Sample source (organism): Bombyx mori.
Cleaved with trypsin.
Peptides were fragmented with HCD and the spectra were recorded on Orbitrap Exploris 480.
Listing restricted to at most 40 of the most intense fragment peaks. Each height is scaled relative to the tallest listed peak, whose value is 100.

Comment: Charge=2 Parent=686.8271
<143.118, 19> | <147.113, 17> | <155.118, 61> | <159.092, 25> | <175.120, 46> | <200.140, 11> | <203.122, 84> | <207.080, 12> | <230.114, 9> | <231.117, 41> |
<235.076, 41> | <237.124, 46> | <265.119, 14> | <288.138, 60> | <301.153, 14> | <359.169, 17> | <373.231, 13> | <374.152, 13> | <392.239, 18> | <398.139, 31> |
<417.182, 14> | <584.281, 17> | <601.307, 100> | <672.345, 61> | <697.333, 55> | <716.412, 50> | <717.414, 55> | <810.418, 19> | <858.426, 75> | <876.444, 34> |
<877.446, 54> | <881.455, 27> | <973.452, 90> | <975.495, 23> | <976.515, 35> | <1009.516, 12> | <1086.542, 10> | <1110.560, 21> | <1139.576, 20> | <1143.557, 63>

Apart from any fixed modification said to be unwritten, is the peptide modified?
Yes. To report: oxidation on M1 and carbamidomethylation on C5.

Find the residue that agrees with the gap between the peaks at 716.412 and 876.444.
Gap 160.032: cysteine (C) with carbamidomethylation, residue mass 160.031.

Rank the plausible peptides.
- M[Oxidation]SYVC[Carbamidomethyl]PPSFIR, 0.99

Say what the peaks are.
* 175.12 = y1
* 207.08 = a2
* 235.08 = b2
* 398.14 = b3
* 716.41 = y6
* 858.43 = y7-H2O
* 876.44 = y7
Likely co-fragmented peptide: VMGIDWAPNTNR [z=2] - b2 231.12, b3 288.14, y5 601.31, y6 672.35, y8 973.45, y9 1086.54, y10 1143.56